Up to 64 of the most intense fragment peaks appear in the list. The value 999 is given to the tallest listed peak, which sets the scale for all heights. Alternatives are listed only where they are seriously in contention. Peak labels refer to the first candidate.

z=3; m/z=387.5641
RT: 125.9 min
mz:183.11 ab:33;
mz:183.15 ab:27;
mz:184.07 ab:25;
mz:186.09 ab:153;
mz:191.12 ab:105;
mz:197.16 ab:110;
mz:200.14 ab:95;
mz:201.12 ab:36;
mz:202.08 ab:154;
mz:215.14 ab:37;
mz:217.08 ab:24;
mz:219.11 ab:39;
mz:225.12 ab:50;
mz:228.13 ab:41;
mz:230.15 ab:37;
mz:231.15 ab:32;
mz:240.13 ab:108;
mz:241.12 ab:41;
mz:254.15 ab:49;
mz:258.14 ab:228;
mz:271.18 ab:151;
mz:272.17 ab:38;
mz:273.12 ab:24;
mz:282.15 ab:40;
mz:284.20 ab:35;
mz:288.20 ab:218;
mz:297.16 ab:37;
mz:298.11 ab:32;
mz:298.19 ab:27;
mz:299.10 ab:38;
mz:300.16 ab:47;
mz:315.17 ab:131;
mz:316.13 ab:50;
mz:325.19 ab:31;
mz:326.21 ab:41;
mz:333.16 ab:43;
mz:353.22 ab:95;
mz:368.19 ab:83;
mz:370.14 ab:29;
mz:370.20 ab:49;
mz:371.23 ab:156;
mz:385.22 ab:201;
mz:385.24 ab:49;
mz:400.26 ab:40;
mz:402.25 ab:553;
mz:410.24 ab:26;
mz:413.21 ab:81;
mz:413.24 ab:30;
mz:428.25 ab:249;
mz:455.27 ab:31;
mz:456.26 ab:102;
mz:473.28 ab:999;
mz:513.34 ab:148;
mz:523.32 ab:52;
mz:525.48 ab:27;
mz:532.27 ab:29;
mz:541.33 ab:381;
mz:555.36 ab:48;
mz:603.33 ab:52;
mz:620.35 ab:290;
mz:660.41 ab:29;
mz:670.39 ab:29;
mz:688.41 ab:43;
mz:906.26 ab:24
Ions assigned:
ion	m/z
y(2)	288.20
y(3)	402.25
y(4)	473.28
y(5)	620.35
b(2)	258.14
b(3)	371.23
b(4)	428.25
b(5)	541.33
b(6)	688.41
y(3)-NH3	385.22
y(4)-NH3	456.26
y(5)-NH3	603.33
b(2)-H2O	240.13
b(2)-NH3	241.12
b(3)-H2O	353.22
b(4)-H2O	410.24
b(5)-H2O	523.32
b(6)-H2O	670.39
a(2)	230.15
a(4)	400.26
a(5)	513.34
a(6)	660.41
internal AN	186.09
internal FA-CO	191.12
internal NL-CO	200.14
internal FA	219.11
internal NL	228.13
internal ELG-H2O	282.15
internal LGL	284.20
internal ELG	300.16
internal FAN	333.16
internal ELGL	413.24
Peptide: KELGLFANLR
Est. probability: 0.99
PTMs: none | Elemental formula: C53H89N15O14 | Error: -0.7 ppm | Backbone bonds with an ion: 7 of 9 | Observed mass: 1159.670 Da

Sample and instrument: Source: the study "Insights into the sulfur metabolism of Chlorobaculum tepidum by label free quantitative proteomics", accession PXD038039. The sample was prepared from Chlorobaculum tepidum TLS. Sample conditions: material: whole cell lysate; time: 20 hours post incubation. The proteins were cleaved with trypsin. These are HCD spectra.